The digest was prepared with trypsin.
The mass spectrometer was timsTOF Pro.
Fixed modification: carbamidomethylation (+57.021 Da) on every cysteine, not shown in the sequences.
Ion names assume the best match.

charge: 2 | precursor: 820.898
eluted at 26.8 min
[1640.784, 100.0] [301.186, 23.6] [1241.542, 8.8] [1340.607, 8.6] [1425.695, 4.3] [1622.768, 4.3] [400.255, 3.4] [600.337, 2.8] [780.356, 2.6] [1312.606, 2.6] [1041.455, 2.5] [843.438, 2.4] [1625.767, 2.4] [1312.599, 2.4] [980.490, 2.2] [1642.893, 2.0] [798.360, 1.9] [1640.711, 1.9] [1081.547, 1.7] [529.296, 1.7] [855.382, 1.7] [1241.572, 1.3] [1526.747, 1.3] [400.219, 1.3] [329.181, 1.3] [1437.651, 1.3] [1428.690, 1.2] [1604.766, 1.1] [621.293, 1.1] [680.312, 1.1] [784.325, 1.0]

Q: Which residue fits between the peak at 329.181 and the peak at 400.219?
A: Spacing 71.038 -> alanine (A), residue mass 71.037.

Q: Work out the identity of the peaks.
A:
301.186,y3 +PGK
400.255,y4 +V
529.296,y5 +E
600.337,y6 +A
843.438,y8 +GW
980.490,y9 +H
1081.547,y10 +T
1241.572,y11 +C
621.293,y11++
1312.606,y12 +A
1425.695,y13 +L
1526.747,y14 +T
329.181,b3 +NTL
400.219,b4 +A
798.360,b7 +CTH
855.382,b8 +G
1041.455,b9 +W
1241.542,b11 +AE
1340.607,b12 +V
1437.651,b13 +P
780.356,b7-H2O
1640.784,p

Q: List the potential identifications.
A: {"NTLACTHGWAEVPGK": "99%"}

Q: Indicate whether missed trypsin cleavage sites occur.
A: No missed cleavages.

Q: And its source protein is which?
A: Succinate dehydrogenase iron-sulfur subunit (CCNA_03641, A0A0H3CC40), residues 96 to 110.